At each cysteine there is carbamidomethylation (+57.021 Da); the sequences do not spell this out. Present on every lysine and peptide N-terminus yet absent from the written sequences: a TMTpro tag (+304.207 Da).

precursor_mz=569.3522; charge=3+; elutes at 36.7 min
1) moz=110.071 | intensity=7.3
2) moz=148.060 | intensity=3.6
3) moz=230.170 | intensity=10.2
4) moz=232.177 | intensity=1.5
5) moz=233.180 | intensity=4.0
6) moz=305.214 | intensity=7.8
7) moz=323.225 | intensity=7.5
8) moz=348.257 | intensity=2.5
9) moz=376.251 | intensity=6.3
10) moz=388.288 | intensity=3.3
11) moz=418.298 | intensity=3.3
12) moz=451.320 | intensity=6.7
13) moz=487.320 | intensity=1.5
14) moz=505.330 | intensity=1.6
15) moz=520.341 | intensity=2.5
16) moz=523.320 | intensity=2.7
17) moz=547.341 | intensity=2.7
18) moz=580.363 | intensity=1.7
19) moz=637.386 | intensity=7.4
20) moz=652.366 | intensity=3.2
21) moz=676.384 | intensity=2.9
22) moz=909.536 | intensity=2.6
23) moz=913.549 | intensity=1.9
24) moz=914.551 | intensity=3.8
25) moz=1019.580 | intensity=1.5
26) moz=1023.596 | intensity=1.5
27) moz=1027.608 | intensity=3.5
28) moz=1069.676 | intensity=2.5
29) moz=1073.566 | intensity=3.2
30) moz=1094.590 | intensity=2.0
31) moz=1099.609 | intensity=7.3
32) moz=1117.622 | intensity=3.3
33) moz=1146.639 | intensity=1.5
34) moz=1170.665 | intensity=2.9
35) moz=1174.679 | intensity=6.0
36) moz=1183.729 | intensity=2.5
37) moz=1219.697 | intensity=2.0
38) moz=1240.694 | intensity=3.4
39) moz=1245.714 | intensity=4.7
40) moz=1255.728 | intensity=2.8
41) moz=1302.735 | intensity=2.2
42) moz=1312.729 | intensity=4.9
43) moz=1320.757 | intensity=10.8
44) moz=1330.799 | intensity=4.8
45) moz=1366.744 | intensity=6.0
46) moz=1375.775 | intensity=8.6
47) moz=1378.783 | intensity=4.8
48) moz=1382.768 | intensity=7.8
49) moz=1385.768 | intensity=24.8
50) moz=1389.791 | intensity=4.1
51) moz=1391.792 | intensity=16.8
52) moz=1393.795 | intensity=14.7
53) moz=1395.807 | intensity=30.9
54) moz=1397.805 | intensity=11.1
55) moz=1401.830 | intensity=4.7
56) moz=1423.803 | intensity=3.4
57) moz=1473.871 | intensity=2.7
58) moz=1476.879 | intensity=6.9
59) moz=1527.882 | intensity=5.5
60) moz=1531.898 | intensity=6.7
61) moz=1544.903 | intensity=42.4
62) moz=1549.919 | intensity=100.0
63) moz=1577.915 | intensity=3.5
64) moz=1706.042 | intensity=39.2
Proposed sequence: AFNKGEK
Estimated confidence: 0.90
Modifications: only the fixed ones
Formula: C59[13C]21H131N13[15N]6O20
Monoisotopic mass: 1705.0344 Da
Explained intensity: 16%
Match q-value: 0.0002
Protein: Integrin beta-1 (Itgb1, P49134)
Precursor neutral mass: 1705.035 Da
Residues whose order the peaks leave open: N3-K4
Peaks accounted for:
mz,ion
1706.042,parent
305.214,cleaved tag
637.386,y3
451.320,y1
376.251,b1
1330.799,y6
1255.728,b6
523.320,b2
1183.729,y5
348.257,a1
580.363,y2

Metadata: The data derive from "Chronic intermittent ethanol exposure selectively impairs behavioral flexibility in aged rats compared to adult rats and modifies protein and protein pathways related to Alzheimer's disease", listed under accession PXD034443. Source species: Rattus norvegicus. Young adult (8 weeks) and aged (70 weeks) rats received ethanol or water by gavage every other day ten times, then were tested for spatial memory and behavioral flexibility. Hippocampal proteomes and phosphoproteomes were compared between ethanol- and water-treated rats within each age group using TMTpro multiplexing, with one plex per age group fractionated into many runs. Sample details: material: hippocampus; time: young adult (8 weeks old at start); tmt mix: ethanol gavage and water gavage rats; fraction: 16. Protein cleavage by trypsin. The spectra were recorded on Q Exactive HF.